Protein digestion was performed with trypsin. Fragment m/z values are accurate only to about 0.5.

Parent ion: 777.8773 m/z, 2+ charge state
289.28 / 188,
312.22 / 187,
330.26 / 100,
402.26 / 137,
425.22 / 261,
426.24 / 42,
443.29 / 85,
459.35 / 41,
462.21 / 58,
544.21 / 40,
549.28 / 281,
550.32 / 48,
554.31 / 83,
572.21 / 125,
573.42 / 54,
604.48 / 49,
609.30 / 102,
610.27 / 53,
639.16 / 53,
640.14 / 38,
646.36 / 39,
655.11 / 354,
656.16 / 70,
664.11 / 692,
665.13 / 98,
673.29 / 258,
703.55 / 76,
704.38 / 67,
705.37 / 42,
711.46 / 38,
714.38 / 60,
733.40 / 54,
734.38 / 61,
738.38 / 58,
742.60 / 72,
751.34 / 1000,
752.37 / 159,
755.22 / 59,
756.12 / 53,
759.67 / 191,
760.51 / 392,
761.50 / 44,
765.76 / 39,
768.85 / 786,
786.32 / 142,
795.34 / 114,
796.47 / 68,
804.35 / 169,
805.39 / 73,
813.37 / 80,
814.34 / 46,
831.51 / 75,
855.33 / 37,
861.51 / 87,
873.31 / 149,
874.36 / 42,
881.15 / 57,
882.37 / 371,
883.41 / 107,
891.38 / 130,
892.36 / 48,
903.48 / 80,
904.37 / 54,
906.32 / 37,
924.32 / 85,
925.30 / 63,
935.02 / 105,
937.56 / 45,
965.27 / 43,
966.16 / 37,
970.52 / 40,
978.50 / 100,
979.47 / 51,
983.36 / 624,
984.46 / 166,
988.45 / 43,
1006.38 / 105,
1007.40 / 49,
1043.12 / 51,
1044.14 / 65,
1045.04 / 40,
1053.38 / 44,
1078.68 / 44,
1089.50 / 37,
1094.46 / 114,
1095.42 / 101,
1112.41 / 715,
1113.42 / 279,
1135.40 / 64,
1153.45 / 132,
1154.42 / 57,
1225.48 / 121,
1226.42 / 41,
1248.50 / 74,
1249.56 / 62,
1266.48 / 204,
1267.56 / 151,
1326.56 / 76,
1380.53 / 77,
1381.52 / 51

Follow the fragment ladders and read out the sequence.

The precursor appears at m/z 777.8773 with charge 2+; its neutral mass is 1553.740 Da.

y series, read from the C-terminus, beginning at water plus a proton (19.018):
y2 289.28: +270.26 = a gap that may be N + R (this step gives no order)
y3 402.26: +112.98 = L/I
y4 549.28: +147.02 = F
y6 751.34: +202.06 = a gap that may be A + M, or D + S, or T + T (this step gives no order)
y7 882.37: +131.03 = M
y8 983.36: +100.99 = T
y9 1112.41: +129.05 = E
y10 1225.48: +113.07 = L/I
y11 1326.56: +101.08 = T
From: last y ion; to: whole peptide (MH+); difference: 228.19 = a gap that may be D + L/I, or E + V, or M + P, or N + N (this step gives no order)

The b ladder begins at 1.007 (a proton) and is read from the N-terminus:
b 330.26: +329.25 = unidentified residues
b 443.29: +113.03 = L/I
b 572.21: +128.92 = E
b 673.29: +101.08 = T
b 804.35: +131.06 = M
b 891.38: +87.03 = S
b 1006.38: +115.00 = D
b 1153.45: +147.07 = F
b 1266.48: +113.03 = L/I
b 1380.53: +114.05 = N
How far from the last b ion to MH+ minus water? 156.21 = R

Putting the steps together: <gap 228.19>TLETMSDFLNR. This is not a full sequence. Mass does not tell L from I, so L stands for either.

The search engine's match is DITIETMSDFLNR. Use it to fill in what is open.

Gap 228.19 -> DI (228.111)
Its calculated mass is 1553.740 Da, and the precursor gives 1553.740.

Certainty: 99%
Peak annotations: 751.34 y6 | 768.85 parent-H2O++ | 1112.41 y9 | 664.11 y11++ or y5 | 983.36 y8 | 882.37 y7 | 549.28 y4 | 1113.42 y9 isotope | 425.22 b4-H2O | 673.29 b6 | 1266.48 b11 | 289.28 y2 | 312.22 b3-H2O | 804.35 b7 | 984.46 y8 isotope | 752.37 y6 isotope | 1267.56 b11 isotope | 873.31 b8-H2O | 786.32 b7-H2O | 402.26 y3 | 1153.45 b10 | 891.38 b8 | 572.21 b5 | 1225.48 y10 | 1094.46 y9-H2O | 883.41 y7 isotope | 1006.38 b9 | 330.26 b3 | 443.29 b4 | 554.31 b5-H2O | 1380.53 b12 | 1326.56 y11 | 1248.50 b11-H2O | 805.39 b7 isotope | 1135.40 b10-H2O | 1249.56 b11-H2O isotope | 734.38 y6-NH3 | 1154.42 b10 isotope | 733.40 y6-H2O | 1381.52 b12 isotope | 1007.40 b9 isotope | 550.32 y4 isotope | 892.36 b8 isotope | 988.45 b9-H2O | 874.36 b8-H2O isotope | 426.24 b4-H2O isotope | 1226.42 y10 isotope | 544.21 a5 | 646.36 y5-H2O